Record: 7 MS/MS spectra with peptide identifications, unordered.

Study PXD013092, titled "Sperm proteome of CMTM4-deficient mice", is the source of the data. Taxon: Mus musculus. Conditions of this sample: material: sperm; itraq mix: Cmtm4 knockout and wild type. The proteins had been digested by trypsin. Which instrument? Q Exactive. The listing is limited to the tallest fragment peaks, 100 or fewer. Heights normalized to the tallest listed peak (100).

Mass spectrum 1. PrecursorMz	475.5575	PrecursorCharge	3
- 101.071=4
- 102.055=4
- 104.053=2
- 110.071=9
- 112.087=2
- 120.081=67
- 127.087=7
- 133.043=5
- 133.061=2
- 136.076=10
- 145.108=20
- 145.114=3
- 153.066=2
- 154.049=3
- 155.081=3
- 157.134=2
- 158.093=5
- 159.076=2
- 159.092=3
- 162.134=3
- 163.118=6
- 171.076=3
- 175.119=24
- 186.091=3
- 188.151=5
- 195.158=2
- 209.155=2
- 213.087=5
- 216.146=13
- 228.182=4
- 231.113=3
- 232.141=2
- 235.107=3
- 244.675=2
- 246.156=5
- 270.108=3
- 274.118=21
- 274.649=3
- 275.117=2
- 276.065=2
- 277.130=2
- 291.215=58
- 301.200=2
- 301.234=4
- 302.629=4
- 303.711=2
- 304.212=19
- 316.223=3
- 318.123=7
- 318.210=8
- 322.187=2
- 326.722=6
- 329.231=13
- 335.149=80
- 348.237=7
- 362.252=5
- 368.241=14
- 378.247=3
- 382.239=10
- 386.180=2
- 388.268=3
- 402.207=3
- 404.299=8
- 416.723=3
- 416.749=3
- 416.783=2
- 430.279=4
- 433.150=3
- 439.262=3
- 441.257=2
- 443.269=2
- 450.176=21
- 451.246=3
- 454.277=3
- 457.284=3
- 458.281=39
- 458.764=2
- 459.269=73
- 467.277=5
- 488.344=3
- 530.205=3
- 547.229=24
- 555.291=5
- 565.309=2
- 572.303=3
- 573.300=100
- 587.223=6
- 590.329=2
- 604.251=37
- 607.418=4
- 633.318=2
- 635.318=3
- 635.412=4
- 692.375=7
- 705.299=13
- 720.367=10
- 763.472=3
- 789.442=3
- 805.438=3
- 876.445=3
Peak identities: 175.12 is y1, 335.15 is y2, 450.18 is y3, 547.23 is y4, 274.12 is y4++, 604.25 is y5, 302.63 is y5++, 705.30 is y6, 216.15 is b1, 329.23 is b2, 573.30 is b4, 720.37 is b5, 158.09 is y1-NH3, 318.12 is y2-NH3, 433.15 is y3-NH3, 530.21 is y4-NH3, 587.22 is y5-NH3, 555.29 is b4-H2O, 188.15 is a1, 301.23 is a2, 430.28 is a3, 692.38 is a5, 127.09 is internal-GP-CO, 155.08 is internal-GP, 159.08 is internal-TG, 213.09 is internal-PD, 270.11 is internal-GPD, 276.07 is internal-DC(cam), 102.06 is imm E, 112.09 is imm R-NH3, 120.08 is imm F, 133.04 is imm C(cam), 145.11 is intact tag
Assignment: (itraq4)-ALEDFTGPDC(cam)R - firm, 99%
Explained intensity: 56%
Source protein: Transport and Golgi organization protein 1 homolog (Mia3, Q8BI84)
Organism: Mus musculus

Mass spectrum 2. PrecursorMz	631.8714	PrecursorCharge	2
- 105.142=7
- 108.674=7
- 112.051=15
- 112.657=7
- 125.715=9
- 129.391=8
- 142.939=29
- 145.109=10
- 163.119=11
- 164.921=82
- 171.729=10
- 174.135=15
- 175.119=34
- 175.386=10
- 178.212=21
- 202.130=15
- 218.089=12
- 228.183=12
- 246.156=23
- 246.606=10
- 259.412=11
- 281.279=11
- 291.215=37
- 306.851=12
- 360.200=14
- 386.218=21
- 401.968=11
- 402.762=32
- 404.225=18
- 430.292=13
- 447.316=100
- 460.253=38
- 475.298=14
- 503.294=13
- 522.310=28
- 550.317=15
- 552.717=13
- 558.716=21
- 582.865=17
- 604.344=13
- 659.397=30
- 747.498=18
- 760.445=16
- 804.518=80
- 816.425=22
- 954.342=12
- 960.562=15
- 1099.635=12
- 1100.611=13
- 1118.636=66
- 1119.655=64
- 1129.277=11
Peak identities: 175.12 is y1, 447.32 is y2, 659.40 is y4, 760.45 is y5, 960.56 is y7, 202.13 is b1, 404.23 is b3, 503.29 is b4, 604.34 is b5, 816.43 is b7, 430.29 is y2-NH3, 386.22 is b3-H2O, 174.14 is a1, 475.30 is a4, 145.11 is intact tag
Assignment: (itraq4)-GTTVTPDK(itraq4)R - firm, 99%
Explained intensity: 30%

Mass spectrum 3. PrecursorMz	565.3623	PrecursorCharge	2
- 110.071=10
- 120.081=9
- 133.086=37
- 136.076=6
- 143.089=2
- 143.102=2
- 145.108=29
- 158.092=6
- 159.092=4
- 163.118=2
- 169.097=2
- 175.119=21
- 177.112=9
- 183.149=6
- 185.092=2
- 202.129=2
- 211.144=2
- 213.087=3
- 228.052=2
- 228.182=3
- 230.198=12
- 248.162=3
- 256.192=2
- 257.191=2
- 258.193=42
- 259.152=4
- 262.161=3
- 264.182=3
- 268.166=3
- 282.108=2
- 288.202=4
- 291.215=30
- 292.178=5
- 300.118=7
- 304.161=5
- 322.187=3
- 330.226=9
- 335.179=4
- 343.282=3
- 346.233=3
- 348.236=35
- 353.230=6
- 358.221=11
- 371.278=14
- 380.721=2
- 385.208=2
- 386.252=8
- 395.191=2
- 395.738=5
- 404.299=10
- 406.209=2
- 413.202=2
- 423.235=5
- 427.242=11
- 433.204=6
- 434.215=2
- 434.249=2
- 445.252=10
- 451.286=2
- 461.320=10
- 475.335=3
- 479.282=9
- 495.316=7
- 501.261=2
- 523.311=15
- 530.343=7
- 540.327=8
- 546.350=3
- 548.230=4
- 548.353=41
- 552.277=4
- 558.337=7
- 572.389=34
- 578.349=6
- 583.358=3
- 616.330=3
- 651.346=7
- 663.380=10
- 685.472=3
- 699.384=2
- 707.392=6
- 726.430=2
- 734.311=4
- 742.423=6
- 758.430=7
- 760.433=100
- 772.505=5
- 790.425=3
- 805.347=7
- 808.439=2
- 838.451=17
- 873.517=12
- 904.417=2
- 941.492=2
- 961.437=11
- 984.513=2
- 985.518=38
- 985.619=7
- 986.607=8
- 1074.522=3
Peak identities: 291.22 is y1, 404.30 is y2, 475.34 is y3, 572.39 is y4, 685.47 is y5, 772.51 is y6, 202.13 is b1, 259.15 is b2, 358.22 is b3, 445.25 is b4, 558.34 is b5, 726.43 is b7, 427.24 is b4-H2O, 540.33 is b5-H2O, 330.23 is a3, 530.34 is a5, 145.11 is intact tag
Assignment: (itraq4)-GGVSLPALK(itraq4) - firm, 99%
Explained intensity: 21%

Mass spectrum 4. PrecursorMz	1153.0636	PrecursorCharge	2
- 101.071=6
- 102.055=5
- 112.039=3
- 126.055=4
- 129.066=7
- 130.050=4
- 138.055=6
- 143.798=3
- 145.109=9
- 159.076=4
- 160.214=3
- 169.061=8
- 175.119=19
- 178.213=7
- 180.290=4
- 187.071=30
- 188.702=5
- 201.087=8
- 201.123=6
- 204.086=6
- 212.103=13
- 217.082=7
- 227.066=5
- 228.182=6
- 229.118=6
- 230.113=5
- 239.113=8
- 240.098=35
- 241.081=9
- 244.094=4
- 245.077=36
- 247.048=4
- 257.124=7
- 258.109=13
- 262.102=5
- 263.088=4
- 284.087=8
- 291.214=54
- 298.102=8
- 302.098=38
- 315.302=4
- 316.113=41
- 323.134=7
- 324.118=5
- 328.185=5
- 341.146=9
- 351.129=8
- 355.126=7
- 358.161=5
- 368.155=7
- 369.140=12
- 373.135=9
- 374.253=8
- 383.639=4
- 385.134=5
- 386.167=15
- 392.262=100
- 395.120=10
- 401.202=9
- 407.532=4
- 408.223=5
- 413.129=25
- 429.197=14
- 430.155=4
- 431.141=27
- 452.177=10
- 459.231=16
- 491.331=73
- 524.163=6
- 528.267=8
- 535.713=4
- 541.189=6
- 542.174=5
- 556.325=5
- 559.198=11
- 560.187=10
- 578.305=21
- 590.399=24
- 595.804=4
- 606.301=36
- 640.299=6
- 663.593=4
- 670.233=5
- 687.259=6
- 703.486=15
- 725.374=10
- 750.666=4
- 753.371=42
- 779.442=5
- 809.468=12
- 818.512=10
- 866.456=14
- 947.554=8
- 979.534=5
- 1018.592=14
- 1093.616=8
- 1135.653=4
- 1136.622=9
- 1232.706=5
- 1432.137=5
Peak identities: 291.21 is y1, 392.26 is y2, 491.33 is y3, 590.40 is y4, 703.49 is y5, 818.51 is y6, 947.55 is y7, 1018.59 is y8, 130.05 is b1, 187.07 is b2, 316.11 is b3, 431.14 is b4, 560.19 is b5, 374.25 is y2-H2O, 169.06 is b2-H2O, 298.10 is b3-H2O, 413.13 is b4-H2O, 542.17 is b5-H2O, 670.23 is b6-H2O, 102.06 is a1, 159.08 is a2, 201.09 is internal-AE, 201.12 is internal-VT, 212.10 is internal-QT-H2O, 217.08 is internal-ED-CO, 227.07 is internal-ED-H2O, 229.12 is internal-DL, 230.11 is internal-QT, 240.10 is internal-EQ-H2O, 245.08 is internal-ED, 257.12 is internal-QQ, 258.11 is internal-EQ, 284.09 is internal-GED-H2O, 302.10 is internal-GED, 328.19 is internal-DLV, 355.13 is internal-DEQ-H2O, 358.16 is internal-EDL, 368.16 is internal-EQQ-H2O, 373.14 is internal-DEQ, 386.17 is internal-EQQ, 429.20 is internal-IAED, 101.07 is imm Q, 145.11 is intact tag
Assignment: (ac)-SGEDEQQEQTIAEDLVVTK(itraq4) - firm, 99%
Explained intensity: 62%
Source protein: Proliferation-associated protein 2G4 (Pa2g4, P50580)
Organism: Mus musculus

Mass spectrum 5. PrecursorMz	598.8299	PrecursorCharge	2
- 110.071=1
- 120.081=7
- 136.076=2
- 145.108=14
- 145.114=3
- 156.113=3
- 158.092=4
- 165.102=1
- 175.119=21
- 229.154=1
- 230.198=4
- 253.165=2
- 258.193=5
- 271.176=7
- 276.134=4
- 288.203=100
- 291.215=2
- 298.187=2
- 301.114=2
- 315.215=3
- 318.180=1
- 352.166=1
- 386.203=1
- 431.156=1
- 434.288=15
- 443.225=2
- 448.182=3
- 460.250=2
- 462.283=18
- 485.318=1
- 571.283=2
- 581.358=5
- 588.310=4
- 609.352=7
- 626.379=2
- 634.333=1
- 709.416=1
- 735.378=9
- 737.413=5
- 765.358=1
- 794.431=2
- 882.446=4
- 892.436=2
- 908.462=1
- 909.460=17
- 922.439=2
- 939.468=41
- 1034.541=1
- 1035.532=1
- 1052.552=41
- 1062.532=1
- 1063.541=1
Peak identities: 175.12 is y1, 288.20 is y2, 460.25 is y4, 588.31 is y5, 735.38 is y6, 882.45 is y7, 939.47 is y8, 258.19 is b1, 315.22 is b2, 462.28 is b3, 609.35 is b4, 737.41 is b5, 794.43 is b6, 909.46 is b7, 158.09 is y1-NH3, 271.18 is y2-NH3, 386.20 is y3-NH3, 443.23 is y4-NH3, 571.28 is y5-NH3, 922.44 is y8-NH3, 892.44 is b7-NH3, 230.20 is a1, 434.29 is a3, 581.36 is a4, 709.42 is a5, 276.13 is internal-FQ, 301.11 is internal-QGD, 352.17 is internal-GFF, 448.18 is internal-FQGD, 120.08 is imm F, 145.11 is intact tag
Assignment: (itraq4)-IGFFQGDIR - firm, 99%
Explained intensity: 81%

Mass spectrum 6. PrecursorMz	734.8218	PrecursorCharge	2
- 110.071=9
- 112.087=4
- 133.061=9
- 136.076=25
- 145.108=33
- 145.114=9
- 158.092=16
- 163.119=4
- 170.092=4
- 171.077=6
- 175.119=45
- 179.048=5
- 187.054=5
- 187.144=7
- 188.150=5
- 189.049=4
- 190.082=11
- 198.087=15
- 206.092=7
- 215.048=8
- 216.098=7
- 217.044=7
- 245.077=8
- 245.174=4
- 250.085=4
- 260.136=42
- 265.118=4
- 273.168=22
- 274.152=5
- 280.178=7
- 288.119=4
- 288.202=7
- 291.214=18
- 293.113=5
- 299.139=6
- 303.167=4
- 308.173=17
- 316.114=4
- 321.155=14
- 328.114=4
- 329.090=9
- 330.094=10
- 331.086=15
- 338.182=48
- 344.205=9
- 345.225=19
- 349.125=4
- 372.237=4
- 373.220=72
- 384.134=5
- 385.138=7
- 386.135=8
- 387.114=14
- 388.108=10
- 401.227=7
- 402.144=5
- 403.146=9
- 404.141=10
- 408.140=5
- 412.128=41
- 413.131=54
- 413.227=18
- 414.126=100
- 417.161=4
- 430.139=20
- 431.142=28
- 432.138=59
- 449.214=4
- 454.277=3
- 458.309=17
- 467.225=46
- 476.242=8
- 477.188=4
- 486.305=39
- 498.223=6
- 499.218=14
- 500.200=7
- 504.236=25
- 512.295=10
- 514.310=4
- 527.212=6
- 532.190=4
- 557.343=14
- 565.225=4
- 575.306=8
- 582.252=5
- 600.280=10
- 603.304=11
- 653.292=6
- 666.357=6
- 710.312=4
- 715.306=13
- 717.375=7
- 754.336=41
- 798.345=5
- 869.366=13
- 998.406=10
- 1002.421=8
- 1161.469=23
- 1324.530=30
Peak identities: 175.12 is y1, 338.18 is y2, 467.23 is y3, 582.25 is y4, 653.29 is y5, 754.34 is y6, 869.37 is y7, 998.41 is y8, 1161.47 is y9, 308.17 is b1, 600.28 is b3, 715.31 is b4, 1002.42 is b7, 158.09 is y1-NH3, 321.16 is y2-NH3, 449.21 is y3-H2O, 565.23 is y4-NH3, 798.35 is b5-H2O, 280.18 is a1, 288.12 is internal-DTA, 316.11 is internal-ADE, 403.15 is internal-DTAD, 408.14 is internal-YED, 417.16 is internal-EDTA, 112.09 is imm R-NH3, 136.08 is imm Y, 145.11 is intact tag
Assignment: (itraq4)-YYEDTADEYR - firm, 99%
Explained intensity: 30%
Source protein: Dynein axonemal intermediate chain 1 (Dnai1, Q8C0M8)
Organism: Mus musculus

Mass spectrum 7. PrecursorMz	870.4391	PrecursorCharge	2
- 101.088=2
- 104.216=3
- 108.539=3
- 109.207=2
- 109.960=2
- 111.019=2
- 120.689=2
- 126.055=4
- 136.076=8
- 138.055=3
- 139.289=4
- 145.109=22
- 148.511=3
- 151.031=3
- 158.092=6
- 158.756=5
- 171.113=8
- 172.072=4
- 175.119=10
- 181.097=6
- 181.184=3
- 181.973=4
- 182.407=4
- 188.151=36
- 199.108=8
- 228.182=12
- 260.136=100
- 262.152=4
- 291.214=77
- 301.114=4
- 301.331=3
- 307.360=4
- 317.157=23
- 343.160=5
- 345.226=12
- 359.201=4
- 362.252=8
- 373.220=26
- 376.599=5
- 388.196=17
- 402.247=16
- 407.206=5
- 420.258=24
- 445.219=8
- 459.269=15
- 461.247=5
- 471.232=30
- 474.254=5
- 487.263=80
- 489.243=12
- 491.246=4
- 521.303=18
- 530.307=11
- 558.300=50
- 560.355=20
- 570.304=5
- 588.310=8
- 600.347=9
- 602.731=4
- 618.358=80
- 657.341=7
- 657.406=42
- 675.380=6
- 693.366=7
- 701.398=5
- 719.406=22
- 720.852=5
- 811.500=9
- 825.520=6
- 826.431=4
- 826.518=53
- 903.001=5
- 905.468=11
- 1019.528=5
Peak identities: 291.21 is y1, 420.26 is y2, 521.30 is y3, 618.36 is y4, 719.41 is y5, 905.47 is y7, 260.14 is b1, 373.22 is b2, 487.26 is b3, 558.30 is b4, 402.25 is y2-H2O, 600.35 is y4-H2O, 701.40 is y5-H2O, 345.23 is a2, 459.27 is a3, 530.31 is a4, 171.11 is internal-TP-CO, 172.07 is internal-NG, 181.10 is internal-TP-H2O, 199.11 is internal-TP, 301.11 is internal-NGE, 136.08 is imm Y, 145.11 is intact tag
Assignment: (itraq4)-DINAYNGETPTEK(itraq4) - firm, 99%
Explained intensity: 58%
Source protein: Peroxiredoxin-6 (Prdx6, O08709)
Organism: Mus musculus